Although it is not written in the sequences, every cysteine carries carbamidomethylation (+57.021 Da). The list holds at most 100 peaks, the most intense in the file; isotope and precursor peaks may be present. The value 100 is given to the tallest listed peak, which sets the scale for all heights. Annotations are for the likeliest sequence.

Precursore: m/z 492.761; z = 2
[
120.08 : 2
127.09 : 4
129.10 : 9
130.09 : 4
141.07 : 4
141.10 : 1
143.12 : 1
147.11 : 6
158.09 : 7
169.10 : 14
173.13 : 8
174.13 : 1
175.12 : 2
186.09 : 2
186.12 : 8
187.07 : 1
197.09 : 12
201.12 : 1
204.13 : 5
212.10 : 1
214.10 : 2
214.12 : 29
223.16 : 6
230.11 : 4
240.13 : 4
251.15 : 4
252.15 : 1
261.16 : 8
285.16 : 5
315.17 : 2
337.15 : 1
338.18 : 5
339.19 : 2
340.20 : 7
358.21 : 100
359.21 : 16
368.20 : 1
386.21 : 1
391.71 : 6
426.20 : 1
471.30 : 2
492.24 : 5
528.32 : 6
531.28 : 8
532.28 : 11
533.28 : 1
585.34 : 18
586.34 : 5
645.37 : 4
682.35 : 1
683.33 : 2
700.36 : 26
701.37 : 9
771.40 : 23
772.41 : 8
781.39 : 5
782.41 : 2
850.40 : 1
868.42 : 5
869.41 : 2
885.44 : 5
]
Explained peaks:
* 147.11 = y1
* 204.13 = y2
* 261.16 = y3
* 358.21 = y4
* 471.30 = y5
* 528.32 = y6
* 585.34 = y7
* 700.36 = y8
* 771.40 = y9
* 386.21 = y9++
* 885.44 = y10
* 214.12 = b2
* 285.16 = b3
* 781.39 = b9
* 129.10 = y1-H2O
* 130.09 = y1-NH3
* 340.20 = y4-H2O
* 683.33 = y8-NH3
* 868.42 = y10-NH3
* 197.09 = b2-NH3
* 186.12 = a2
* 158.09 = internal NA-CO
* 186.09 = internal NA
* 187.07 = internal AN(deam)
* 212.10 = internal PGG
* 359.21 = y4 isotope
* 586.34 = y7 isotope
* 701.37 = y8 isotope
* 772.41 = y9 isotope
Interpretation: VNAN(deam)GGLPGGK [confident, 99%]
Mods: deamidation on N4
Chemical formula: C41H69N13O15
Calculated monoisotopic mass: 983.5036 Da
Intensity explained: 74%
Backbone bonds with an ion: 10 of 10
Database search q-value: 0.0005
Order not fixed by the main ion series: none

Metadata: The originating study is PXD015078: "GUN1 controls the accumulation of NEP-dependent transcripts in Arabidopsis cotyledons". In terms of species, the sample is from Arabidopsis thaliana. Soluble proteins from ground 6 DAS seedlings in HEPES buffer, short SDS-PAGE, in-gel trypsin digestion; nanoLC on a 40 cm C18 column, 60 min gradient, Q Exactive HF DDA (top 30). Conditions of this sample: strain: Col-0; genotype: wild type; material: seedlings (cotyledons); treatment: none (no lincomycin); time: 6 days after sowing; extract: soluble protein fraction. Digestion enzyme: trypsin.